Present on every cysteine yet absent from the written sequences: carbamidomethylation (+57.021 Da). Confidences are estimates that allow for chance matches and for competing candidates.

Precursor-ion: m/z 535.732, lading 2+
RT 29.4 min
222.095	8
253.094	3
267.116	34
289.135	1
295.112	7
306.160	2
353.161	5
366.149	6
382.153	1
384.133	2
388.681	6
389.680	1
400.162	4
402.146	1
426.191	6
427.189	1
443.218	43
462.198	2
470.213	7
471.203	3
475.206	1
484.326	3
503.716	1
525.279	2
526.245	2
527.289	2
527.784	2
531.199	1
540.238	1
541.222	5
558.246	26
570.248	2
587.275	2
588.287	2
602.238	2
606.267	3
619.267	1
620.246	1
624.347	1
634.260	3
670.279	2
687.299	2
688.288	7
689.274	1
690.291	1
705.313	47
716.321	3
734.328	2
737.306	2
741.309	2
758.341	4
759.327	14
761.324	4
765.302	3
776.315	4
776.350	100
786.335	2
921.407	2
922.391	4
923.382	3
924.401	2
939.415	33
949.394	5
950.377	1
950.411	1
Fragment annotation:
306.160	y2 +MR
443.218	y3 +H
558.246	y4 +D
705.313	y5 +F
353.161	y5²⁺
776.350	y6 +A
388.681	y6²⁺
939.415	y7 +Y
470.213	y7²⁺
295.112	b2 +MY
366.149	b3 +A
765.302	b6 +FDH
289.135	y2-NH3
426.191	y3-NH3
540.238	y4-H2O
541.222	y4-NH3
687.299	y5-H2O
688.288	y5-NH3
758.341	y6-H2O
759.327	y6-NH3
921.407	y7-H2O
922.391	y7-NH3
267.116	a2
737.306	a6
253.094	int(DH)
384.133	int(DHM)
400.162	int(FDH)
471.203	int(AFDH)
531.199	int(FDHM)
Candidates:
  MYAFDHMR [confident, 99%]
PTMs: none
Formula: C47H67N13O12S2
Calculated monoisotopic mass: 1069.4474 Da
Share of listed intensity explained: 83%
Bonds covered: 6 of 7
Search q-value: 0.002

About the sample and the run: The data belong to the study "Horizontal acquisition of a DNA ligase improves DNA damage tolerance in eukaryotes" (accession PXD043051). Sampled organism(s): Adineta vaga. Sample details: material: whole animal soluble protein extract. Digested with trypsin. Instrument used: timsTOF Pro.